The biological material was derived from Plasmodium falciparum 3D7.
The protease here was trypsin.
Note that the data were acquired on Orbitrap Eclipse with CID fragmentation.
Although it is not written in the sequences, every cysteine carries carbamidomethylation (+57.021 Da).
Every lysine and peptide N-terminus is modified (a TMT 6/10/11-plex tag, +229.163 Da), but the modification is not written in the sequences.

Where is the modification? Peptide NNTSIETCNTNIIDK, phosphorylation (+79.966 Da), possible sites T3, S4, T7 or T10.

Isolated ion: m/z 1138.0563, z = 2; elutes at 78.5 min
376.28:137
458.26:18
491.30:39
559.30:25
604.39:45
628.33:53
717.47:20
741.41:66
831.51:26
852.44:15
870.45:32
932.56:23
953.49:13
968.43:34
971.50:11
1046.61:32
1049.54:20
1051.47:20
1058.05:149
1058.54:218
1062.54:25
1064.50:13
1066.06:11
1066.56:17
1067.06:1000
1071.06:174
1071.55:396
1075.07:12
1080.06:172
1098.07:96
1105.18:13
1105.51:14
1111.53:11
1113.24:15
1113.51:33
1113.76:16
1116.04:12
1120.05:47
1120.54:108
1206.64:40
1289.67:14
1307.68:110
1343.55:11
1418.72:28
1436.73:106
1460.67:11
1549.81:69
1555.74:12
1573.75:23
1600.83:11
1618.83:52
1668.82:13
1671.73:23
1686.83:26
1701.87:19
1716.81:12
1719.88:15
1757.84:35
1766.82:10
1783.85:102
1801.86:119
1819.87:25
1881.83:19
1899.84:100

Ion evidence (b3 at 559.30 and y12 at 1716.81) fits S4, not T3. S4 fits y9 at 1307.68, y10 at 1436.73 and y11 at 1549.81; the alternative, T7, fails to. On the basis of y9 at 1307.68, y10 at 1436.73 and y11 at 1549.81, the site that fits is S4, not T10. The modified residue is S4: NNTS[Phospho]IETCNTNIIDK.

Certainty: very strong
Annotated peaks: {"376.28": "y1", "458.26": "b2", "491.30": "y2", "559.30": "b3", "604.39": "y3", "628.33": "b4-H3PO4", "717.47": "y4", "741.41": "b5-H3PO4", "831.51": "y5", "870.45": "b6-H3PO4", "932.56": "y6", "968.43": "b6", "971.50": "b7-H3PO4", "1046.61": "y7", "1051.47": "b7-H2O", "1206.64": "y8", "1289.67": "y9-H2O", "1307.68": "y9", "1343.55": "b9", "1418.72": "y10-H2O", "1436.73": "y10", "1460.67": "b11-H3PO4", "1549.81": "y11", "1573.75": "b12-H3PO4", "1618.83": "y12-H3PO4", "1671.73": "b12", "1686.83": "b13-H3PO4", "1716.81": "y12", "1719.88": "y13-H3PO4", "1801.86": "b14-H3PO4", "1881.83": "b14-H2O", "1899.84": "b14"}